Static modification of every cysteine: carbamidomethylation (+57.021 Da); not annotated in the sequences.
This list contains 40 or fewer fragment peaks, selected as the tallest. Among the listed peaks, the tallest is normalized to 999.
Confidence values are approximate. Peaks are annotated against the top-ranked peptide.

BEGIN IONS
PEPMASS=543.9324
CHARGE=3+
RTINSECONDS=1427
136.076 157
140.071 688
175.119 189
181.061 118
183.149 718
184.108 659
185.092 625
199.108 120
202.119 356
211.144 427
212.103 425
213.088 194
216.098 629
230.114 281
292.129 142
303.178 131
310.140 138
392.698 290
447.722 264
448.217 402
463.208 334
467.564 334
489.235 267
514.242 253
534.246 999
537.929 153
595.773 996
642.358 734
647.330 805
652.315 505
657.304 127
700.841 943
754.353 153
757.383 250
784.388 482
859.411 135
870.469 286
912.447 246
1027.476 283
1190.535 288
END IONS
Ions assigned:
175.12,y1
303.18,y3
463.21,y4
534.25,y5
647.33,y6
784.39,y7
392.70,y7²⁺
912.45,y8
1027.48,y9
514.24,y9²⁺
1190.54,y10
595.77,y10²⁺
652.32,y11²⁺
700.84,y12²⁺
467.56,y12³⁺
230.11,b2
448.22,y8-NH3²⁺
212.10,b2-H2O
213.09,b2-NH3
310.14,b3-NH3
202.12,a2
537.93,parent-H2O³⁺
183.15,internal-PL-CO
199.11,internal-TP
211.14,internal-PL
489.24,internal-PLYD
754.35,internal-PLYDQH
136.08,imm Y
Candidates:
1) QTPLYDQHLACGAR - very high, 99%
Modified residues: only the fixed ones
Calculated mass: 1628.7729 Da
Precursor error: +1.5 ppm
Intensity explained: 70%
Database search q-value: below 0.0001
From protein: Aminomethyltransferase (gcvT, Q7N197)
Measured neutral mass: 1628.775 Da
Order not fixed by the main ion series: Q1-T2, G12-A13

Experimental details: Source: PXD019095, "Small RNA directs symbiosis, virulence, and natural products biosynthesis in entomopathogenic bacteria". The material is from Photorhabdus laumondii. Cleaved with trypsin. Instrument used: Q Exactive.